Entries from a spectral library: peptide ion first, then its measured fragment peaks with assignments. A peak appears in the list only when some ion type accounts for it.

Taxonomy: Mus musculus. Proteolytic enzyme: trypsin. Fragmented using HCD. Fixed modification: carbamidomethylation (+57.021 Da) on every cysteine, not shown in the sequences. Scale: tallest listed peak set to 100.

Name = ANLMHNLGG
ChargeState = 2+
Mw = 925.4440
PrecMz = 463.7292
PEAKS
110.07;62 [Imm-H]
133.06;80 [y2]
158.09;21 [a2]
169.06;51 [b2-NH3]
186.09;100 [b2]
228.13;22 [y3-H2O]
299.17;14 [b3]
365.19;12 [internal HNL]
382.19;21 [internal LMH]
383.15;30 [internal MHN]
496.23;45 [internal NLMH]
497.25;27 [y5]
628.29;19 [y6]
664.29;37 [b6-NH3]
681.31;25 [b6]
741.37;15 [y7]
END
Estimated confidence: 0.99